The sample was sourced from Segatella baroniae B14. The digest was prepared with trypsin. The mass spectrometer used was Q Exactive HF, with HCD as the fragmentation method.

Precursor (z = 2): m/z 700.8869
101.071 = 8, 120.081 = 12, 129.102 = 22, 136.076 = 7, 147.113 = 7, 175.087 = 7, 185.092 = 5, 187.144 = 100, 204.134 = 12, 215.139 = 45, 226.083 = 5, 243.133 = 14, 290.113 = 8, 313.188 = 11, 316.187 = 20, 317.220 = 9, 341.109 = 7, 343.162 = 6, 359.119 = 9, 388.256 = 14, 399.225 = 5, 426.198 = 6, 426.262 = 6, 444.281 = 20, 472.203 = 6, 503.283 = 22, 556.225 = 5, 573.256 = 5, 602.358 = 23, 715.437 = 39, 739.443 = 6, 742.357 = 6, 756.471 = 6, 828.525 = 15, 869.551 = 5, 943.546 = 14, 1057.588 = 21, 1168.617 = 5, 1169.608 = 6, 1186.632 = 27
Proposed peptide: TLENDILVDALGK, probability 99%
Modifications: none | Calculated monoisotopic mass: 1399.7559 Da | Error: +2.4 ppm | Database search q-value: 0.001 | Source protein: Peptidase, M16 family (PBR_1208, D8DZ96) | Position in protein: 784-796 | Protein's organism: Segatella baroniae | Precursor neutral mass: 1399.759 Da | Residues whose order the peaks leave open: T1-L2, L7-V8
Fragment annotation: [(129.102, "y1-H2O"), (147.113, "y1"), (187.144, "a2"), (204.134, "y2"), (215.139, "b2"), (243.133, "LE internal"), (316.187, "a3"), (317.220, "y3"), (341.109, "END-H2O internal"), (343.162, "NDI internal"), (359.119, "END internal"), (388.256, "y4"), (399.225, "LVDA internal"), (472.203, "LEND internal"), (503.283, "y5"), (556.225, "b5-NH3"), (573.256, "b5"), (715.437, "y7"), (828.525, "y8"), (943.546, "y9"), (1057.588, "y10"), (1168.617, "y11-H2O"), (1169.608, "y11-NH3"), (1186.632, "y11")]